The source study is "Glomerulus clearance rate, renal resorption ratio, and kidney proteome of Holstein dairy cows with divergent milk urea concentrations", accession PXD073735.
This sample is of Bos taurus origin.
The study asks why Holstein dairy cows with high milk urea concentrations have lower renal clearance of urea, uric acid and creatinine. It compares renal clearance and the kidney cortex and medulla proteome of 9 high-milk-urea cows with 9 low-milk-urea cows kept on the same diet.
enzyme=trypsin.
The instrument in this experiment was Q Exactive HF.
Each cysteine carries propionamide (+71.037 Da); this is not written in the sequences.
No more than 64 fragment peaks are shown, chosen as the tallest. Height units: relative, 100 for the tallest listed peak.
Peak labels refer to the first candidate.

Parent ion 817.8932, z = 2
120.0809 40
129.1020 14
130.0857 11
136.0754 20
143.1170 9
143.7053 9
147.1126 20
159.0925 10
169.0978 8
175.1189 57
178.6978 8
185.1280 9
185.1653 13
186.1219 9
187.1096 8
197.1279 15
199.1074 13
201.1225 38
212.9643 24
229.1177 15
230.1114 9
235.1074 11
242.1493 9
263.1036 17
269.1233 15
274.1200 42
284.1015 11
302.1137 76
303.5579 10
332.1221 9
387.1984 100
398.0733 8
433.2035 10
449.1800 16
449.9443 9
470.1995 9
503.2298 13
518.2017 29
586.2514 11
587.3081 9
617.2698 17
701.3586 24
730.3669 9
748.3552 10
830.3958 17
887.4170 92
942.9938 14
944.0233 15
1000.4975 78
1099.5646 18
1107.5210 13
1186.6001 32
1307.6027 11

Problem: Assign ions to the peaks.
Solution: 387.1984 = y3, 887.4170 = y8, 1000.4975 = y9, 302.1137 = b2, 175.1189 = y1, 274.1200 = a2, 120.0809 = imm F, 201.1225 = internal-TV, 1186.6001 = y11, 518.2017 = b4-H2O, 701.3586 = y6, 1099.5646 = y10, 617.2698 = b5-H2O, 830.3958 = y7, 449.1800 = b3, 197.1279 = internal-VP, 284.1015 = b2-H2O, 235.1074 = internal-FS, 159.0925 = imm W, 748.3552 = b6, 730.3669 = b6-H2O, 587.3081 = y5

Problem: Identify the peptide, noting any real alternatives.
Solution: DWFSVLGENTVPDR [confident, 99%]